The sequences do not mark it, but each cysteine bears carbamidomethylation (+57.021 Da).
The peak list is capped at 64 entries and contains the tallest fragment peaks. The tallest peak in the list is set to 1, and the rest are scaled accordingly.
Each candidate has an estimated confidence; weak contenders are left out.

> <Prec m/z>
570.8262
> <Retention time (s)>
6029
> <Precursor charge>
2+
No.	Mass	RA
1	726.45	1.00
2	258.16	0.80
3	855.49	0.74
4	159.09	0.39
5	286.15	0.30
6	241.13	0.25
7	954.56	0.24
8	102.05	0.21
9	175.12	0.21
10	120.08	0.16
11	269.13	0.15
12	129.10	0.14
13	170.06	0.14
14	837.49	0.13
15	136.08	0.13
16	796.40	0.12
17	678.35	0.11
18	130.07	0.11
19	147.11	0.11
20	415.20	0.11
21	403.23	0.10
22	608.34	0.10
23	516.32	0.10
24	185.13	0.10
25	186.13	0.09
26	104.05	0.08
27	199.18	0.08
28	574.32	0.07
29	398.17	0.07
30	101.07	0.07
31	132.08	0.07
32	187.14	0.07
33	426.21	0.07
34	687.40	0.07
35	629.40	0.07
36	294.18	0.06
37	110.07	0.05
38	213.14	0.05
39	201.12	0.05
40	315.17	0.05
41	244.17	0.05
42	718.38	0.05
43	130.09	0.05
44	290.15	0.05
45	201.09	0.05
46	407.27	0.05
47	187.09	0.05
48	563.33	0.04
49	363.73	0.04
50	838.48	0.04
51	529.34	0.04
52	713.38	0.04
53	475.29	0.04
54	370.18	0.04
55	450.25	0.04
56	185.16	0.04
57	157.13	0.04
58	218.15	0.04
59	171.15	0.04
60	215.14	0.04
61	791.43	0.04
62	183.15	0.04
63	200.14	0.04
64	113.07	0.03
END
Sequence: WVEPLLIDR
Match confidence: near certain, 99%
Elemental formula: C54H85N13O14; Calculated mass: 1139.6339 Da; Mass error: +3.5 ppm; Share of listed intensity explained: 56%; Bond coverage: 8 of 8; Measured neutral mass: 1139.638 Da; Residues whose order the peaks leave open: none
Explained peaks: [(102.05, "Imm-E"), (159.09, "Imm-W"), (175.12, "y1"), (258.16, "a2"), (286.15, "b2"), (290.15, "y2"), (363.73, "y6 2+"), (403.23, "y3"), (415.20, "b3"), (516.32, "y4"), (629.40, "y5"), (726.45, "y6"), (837.49, "y7-H2O"), (855.49, "y7"), (954.56, "y8")]
Likely also present: IALQGTEAEGMSNLFK (3+), giving y1 147.11, b2 185.13, y2 294.18, y3 407.27, y5 608.34, b7 713.38, y7 796.40

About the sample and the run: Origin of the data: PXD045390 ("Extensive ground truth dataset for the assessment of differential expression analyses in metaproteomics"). Peptides were produced with trypsin as the protease. Mass spectrometer Orbitrap Exploris 480, fragmentation HCD.